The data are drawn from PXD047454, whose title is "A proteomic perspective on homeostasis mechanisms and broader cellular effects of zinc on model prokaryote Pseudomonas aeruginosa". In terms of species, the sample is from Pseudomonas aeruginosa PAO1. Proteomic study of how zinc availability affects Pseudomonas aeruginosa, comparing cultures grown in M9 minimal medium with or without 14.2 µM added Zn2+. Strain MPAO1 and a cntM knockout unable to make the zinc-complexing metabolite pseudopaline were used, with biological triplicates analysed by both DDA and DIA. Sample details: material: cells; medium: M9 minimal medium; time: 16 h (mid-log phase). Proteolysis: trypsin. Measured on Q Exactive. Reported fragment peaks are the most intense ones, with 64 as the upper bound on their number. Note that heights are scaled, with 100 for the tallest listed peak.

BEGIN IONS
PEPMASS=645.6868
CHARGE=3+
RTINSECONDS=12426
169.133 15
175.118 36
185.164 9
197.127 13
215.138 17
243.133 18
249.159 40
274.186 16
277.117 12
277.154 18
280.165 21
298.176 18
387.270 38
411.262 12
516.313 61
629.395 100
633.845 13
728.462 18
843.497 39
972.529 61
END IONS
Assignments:
ion	m/z
y1 +R	175.118
y2 +V	274.186
y3 +I	387.270
y4 +E	516.313
y5 +L	629.395
y6 +V	728.462
y7 +D	843.497
y8 +E	972.529
b2 +LY	277.154
a2	249.159
int(PV-CO)	169.133
int(PV)	197.127
int(TL)	215.138
int(LE)	243.133
int(FE)	277.117
int(PVT-H2O)	280.165
int(PVT)	298.176
int(PVTL)	411.262
Ranked matches: {"LYFEPVTLEDVLEIVR": "almost certain"}
PTMs: none
Monoisotopic mass: 1934.0401 Da
Mass error: -0.8 ppm
Explained intensity: 96%
Bonds covered: 9 of 15
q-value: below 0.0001
Species: Pseudomonas aeruginosa
Neutral mass: 1934.039 Da
Residues the ladder does not order: L1-Y2, F3-L8